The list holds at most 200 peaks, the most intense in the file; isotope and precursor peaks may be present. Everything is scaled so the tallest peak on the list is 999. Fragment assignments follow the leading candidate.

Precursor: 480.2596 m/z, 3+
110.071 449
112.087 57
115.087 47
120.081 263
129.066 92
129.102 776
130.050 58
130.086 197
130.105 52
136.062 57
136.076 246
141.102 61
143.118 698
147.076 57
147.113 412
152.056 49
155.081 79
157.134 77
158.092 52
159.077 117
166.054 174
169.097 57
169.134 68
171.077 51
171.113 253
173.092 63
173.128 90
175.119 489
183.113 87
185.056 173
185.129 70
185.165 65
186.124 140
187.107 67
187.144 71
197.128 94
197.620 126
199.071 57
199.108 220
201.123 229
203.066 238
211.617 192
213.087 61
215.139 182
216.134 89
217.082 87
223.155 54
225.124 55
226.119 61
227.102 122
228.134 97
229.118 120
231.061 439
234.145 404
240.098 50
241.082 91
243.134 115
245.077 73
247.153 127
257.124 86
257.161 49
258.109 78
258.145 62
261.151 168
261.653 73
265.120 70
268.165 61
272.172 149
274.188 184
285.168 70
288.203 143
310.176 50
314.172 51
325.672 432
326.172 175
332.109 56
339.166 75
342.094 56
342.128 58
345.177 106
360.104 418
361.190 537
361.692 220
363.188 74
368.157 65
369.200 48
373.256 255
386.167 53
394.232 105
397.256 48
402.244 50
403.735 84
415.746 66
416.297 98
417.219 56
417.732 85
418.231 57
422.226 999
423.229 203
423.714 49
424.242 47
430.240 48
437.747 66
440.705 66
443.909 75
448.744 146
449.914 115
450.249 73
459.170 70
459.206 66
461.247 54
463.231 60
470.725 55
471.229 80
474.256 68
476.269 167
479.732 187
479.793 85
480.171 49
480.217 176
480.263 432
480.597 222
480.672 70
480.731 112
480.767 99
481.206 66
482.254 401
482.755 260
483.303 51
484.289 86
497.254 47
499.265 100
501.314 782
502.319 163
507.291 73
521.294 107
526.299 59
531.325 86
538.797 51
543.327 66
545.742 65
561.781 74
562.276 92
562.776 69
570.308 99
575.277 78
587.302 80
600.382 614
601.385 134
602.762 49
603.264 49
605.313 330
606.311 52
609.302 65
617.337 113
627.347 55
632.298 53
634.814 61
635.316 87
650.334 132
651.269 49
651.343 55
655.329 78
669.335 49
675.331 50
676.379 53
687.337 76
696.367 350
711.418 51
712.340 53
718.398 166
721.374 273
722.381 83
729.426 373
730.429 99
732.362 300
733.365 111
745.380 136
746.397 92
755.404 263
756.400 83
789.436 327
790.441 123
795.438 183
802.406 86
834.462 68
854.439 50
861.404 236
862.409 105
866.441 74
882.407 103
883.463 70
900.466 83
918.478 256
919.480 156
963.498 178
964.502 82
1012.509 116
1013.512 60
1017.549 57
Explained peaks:
110.071  Imm-H
112.087  Imm-R-NH3
129.102  y1-H2O
130.086  y1-NH3
130.105  y1-H2O isotope
147.113  y1
173.092  y3-H2O²⁺
211.617  b3²⁺
216.134  y2-H2O
234.145  y2
261.151  b4²⁺
261.653  b4²⁺ isotope
285.168  b2
314.172  int EAI
325.672  b5²⁺
326.172  b5²⁺ isotope
345.177  y3-H2O
361.190  b6²⁺
361.692  b6²⁺ isotope
363.188  y3
394.232  a3
417.732  b7²⁺
418.231  b7²⁺ isotope
422.226  b3
423.229  b3 isotope
459.206  int ELES
474.256  p-H2O³⁺
476.269  y4
480.263  p³⁺
480.597  p³⁺ isotope
482.254  b8²⁺
482.755  b8²⁺ isotope
521.294  b4
538.797  b9²⁺
587.302  y5-H2O
605.313  y5
606.311  y5 isotope
650.334  b5
651.343  b5 isotope
718.398  y6
721.374  b6
722.381  b6 isotope
789.436  y7
790.441  y7 isotope
834.462  b7
900.466  y8-H2O
918.478  y8
919.480  y8 isotope
963.498  b8
964.502  b8 isotope
1017.549  y9
Match: RQHVEAIELESK 99%
Mass error: -0.4 ppm
Backbone bonds with an ion: 10 of 11
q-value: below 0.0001
Order taken from the database: R1-Q2
Apparently also in the isolation window: DDEVQVVR, charge 2, m/z 480.24; its peaks: y1 175.119, b2 231.061, y2 274.188, b3 360.104, y3 373.256, b4 459.170, y4 501.314, y5 600.382, y6 729.426

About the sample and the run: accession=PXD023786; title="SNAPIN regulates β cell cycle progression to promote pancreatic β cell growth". Sample origin: Mus musculus. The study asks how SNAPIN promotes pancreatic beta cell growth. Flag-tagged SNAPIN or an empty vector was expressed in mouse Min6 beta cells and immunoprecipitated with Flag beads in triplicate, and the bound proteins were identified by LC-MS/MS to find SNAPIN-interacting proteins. Recorded for this sample: strain: Min6; material: pancreatic beta cell line cells; treatment: anti-Flag pull-down; extract: Flag immunoprecipitation eluate. Digested with trypsin. The measurements used Orbitrap Fusion Lumos as the mass spectrometer and HCD for fragmentation.